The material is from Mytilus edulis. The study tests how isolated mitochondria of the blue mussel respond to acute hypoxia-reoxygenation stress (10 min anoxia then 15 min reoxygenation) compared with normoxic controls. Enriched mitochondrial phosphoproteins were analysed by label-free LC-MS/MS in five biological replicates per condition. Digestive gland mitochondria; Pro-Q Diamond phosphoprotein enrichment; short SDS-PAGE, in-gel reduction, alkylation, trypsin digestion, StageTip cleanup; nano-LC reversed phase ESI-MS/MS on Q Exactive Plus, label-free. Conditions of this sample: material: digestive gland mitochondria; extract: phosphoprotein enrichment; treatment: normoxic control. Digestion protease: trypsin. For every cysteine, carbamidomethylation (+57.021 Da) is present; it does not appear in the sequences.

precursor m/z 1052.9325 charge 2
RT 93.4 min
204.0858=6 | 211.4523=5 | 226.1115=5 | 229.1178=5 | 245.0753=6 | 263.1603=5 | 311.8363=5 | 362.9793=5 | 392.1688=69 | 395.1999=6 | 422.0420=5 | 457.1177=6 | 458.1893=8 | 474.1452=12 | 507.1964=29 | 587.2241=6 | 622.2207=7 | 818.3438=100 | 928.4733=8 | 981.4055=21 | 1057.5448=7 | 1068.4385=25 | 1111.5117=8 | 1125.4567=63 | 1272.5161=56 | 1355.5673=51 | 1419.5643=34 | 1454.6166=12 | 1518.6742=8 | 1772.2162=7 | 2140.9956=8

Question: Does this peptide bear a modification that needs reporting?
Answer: Yes, namely oxidation on M7.

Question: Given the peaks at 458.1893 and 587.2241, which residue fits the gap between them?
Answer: Here the gap is 129.0348, a match for glutamate (E) with its residue mass of 129.0426.

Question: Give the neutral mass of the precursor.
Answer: 2103.850 Da [(m/z − 1.00728) × 2].

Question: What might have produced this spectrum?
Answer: IDNDEVM(+15.99)FGSYPVDDGCR (confidence 99%)

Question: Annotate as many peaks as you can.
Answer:
y3 +GCR	392.1688
y4 +D	507.1964
y5 +D	622.2207
y7 +PV	818.3438
y8 +Y	981.4055
y9 +S	1068.4385
y10 +G	1125.4567
y11 +F	1272.5161
y12 +M(+15.99)	1419.5643
b2 +ID	229.1178
b4 +ND	458.1893
b5 +E	587.2241
y12-CH4SO	1355.5673
DE internal	245.0753
DNDE internal	474.1452